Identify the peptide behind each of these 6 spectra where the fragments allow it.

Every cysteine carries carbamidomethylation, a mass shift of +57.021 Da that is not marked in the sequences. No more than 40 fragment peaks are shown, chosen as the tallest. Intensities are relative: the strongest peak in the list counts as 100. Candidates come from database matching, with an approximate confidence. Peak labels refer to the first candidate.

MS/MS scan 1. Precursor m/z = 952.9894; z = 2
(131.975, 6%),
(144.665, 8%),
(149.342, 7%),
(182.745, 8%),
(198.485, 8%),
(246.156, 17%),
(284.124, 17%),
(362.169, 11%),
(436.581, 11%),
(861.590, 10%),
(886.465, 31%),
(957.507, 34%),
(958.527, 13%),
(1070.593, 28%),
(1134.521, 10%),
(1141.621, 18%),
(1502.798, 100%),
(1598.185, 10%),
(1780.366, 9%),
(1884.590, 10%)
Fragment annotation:
246.156  y2
284.124  b3-18
362.169  int. PTY
886.465  y8
957.507  y9
1070.593  y10
1141.621  y11
1502.798  y14
Best hit: DSVTPTYALAALNINN(deam)AR
Confidence in the match: favoured, 75%
Next best: DSVTPTYALAALN(deam)INNAR (outside chance, 5%)
Same sequence; the site is what is uncertain.

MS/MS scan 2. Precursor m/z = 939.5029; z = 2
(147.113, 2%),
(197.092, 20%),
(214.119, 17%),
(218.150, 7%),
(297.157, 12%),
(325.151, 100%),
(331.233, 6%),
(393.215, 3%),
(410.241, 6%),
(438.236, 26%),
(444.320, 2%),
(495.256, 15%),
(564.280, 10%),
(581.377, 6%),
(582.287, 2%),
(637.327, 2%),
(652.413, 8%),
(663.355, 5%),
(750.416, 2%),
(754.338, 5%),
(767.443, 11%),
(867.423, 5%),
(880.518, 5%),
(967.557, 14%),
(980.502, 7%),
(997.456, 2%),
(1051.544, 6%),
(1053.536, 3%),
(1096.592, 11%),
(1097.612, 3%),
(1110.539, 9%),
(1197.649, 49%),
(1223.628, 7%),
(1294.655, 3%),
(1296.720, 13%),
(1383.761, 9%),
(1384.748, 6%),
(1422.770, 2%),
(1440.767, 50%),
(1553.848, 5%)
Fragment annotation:
147.113  y1
197.092  b2
218.150  y2
297.157  a3
325.151  b3
331.233  y3
410.241  a4
438.236  b4
444.320  y4
495.256  b5
564.280  b6-18
581.377  y5
582.287  b6
652.413  y6
663.355  b7-18
750.416  y7-17
767.443  y7
880.518  y8
967.557  y9
1096.592  y10
1197.649  y11
1296.720  y12
1383.761  y13
1422.770  y14-18
1440.767  y14
1553.848  y15
Best hit: VN(-nh3)QIGSVTESIDAHLLAK
Confidence in the match: uncertain, 40%
Next best: VNQ(-nh3)IGSVTESIDAHLLAK (outside chance, 35%)
Same sequence; the site is what is uncertain.

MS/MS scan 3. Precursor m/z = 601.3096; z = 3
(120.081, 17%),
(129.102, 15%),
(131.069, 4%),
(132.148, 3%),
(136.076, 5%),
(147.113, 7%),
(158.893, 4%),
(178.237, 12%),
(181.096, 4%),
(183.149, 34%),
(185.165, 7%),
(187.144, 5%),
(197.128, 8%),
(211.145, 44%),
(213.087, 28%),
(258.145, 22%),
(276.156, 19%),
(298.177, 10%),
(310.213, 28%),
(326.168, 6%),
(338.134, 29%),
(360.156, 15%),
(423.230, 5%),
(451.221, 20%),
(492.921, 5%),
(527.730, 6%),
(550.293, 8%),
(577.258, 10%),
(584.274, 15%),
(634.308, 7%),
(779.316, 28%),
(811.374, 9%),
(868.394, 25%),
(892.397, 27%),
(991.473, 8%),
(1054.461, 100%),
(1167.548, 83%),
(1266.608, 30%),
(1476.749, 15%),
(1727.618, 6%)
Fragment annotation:
129.102  y1-18
147.113  y1
183.149  int. PL-28
197.128  b2
211.145  int. PL
213.087  int. T(-h2o)E
258.145  y2-18
276.156  y2
298.177  a3
310.213  int. PLV
326.168  b3
423.230  b4
492.921  y13(3+)
527.730  y9(2+)
577.258  y4
584.274  y10(2+)
811.374  y6
868.394  y7
1054.461  y9
1167.548  y10
1266.608  y11
1476.749  y13
Best hit: IT(-h2o)EPLVLGEGPHWDEK
Confidence in the match: favoured, 75%
Next best: ITE(-h2o)PLVLGEGPHWDEK (outside chance, 15%)
Same sequence; the site is what is uncertain.

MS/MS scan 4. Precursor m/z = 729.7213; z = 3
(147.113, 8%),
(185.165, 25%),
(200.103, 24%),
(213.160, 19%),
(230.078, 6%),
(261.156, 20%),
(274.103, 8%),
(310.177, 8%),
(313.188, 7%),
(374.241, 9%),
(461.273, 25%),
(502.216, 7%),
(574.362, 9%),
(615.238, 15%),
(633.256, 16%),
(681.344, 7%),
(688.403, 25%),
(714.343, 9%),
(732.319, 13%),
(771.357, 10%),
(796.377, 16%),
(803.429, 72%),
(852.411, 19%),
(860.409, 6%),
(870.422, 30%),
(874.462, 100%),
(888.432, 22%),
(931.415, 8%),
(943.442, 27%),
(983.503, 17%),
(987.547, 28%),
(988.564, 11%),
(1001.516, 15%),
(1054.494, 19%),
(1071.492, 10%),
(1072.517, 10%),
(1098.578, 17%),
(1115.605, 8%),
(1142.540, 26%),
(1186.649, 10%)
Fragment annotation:
147.113  y1
185.165  a2
200.103  int. AQ
213.160  b2
230.078  int. N(deam)N
261.156  y2
274.103  int. TGD
313.188  int. LAQ
374.241  y3
461.273  y4
574.362  y5
688.403  y6
803.429  y7
870.422  b9-18
874.462  y8
888.432  b9
983.503  b10-18
987.547  y9
1001.516  b10
1098.578  y10-17
1115.605  y10
1186.649  y11
Best hit: VLTGDLDSSLAQLAN(deam)NLSINK
Confidence in the match: probable, 90%
Next best: VLTGDLDSSLAQLANN(deam)LSINK (outside chance, 5%)
Same sequence; the site is what is uncertain.
Theoretical neutral mass: 2186.1430 Da

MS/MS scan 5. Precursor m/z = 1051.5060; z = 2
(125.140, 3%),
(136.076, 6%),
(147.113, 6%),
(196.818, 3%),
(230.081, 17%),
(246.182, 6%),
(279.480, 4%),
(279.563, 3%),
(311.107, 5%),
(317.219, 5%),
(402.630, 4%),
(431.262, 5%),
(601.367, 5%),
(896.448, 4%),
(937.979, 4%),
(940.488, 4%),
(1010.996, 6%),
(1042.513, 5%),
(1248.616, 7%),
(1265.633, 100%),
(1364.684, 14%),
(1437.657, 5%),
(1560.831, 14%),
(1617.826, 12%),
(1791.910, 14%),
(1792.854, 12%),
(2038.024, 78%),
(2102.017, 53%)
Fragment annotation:
136.076  Y immonium
147.113  y1
246.182  y2
311.107  b2
317.219  y3
431.262  y4
601.367  y6
1248.616  y11-17
1265.633  y11
1437.657  b13-64
1560.831  y14
1791.910  y17
2102.017  parent
Best hit: YM(ox)SSGPVVPMVWEGLNAVK with a sodium ion in place of a proton (+21.982 Da); the site is not settled
Confidence in the match: probable, 90%
Next best: none found

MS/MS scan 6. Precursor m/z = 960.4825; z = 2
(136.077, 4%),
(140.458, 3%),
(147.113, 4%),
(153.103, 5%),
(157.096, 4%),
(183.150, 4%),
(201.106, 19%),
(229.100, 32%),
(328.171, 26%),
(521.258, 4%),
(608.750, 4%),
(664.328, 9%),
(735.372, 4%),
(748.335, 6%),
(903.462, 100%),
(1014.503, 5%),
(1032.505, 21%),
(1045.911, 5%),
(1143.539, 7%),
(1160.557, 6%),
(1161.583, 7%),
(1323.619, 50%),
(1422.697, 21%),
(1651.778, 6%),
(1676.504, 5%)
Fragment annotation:
136.077  Y immonium
147.113  y1
157.096  b2
201.106  int. PM-28
229.100  int. PM
328.171  int. PMV
664.328  y5
735.372  y6
748.335  int. PMVYQE
903.462  y8
1014.503  y9-18
1032.505  y9
1143.539  y10-17
1160.557  y10
1323.619  y11
1422.697  y12
Best hit: GVLPMVYQEPAASDW(ox)LK
Confidence in the match: favoured, 70%
Next best: none found

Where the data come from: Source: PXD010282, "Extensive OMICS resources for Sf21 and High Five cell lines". The study covers Spodoptera frugiperda and Trichoplusia ni. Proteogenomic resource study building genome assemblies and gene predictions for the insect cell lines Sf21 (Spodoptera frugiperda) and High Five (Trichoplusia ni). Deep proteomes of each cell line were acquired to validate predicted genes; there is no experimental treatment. Digestion: trypsin. These are deconvoluted peaks, so an ion of higher charge, the precursor included, can appear at its 1+ m/z.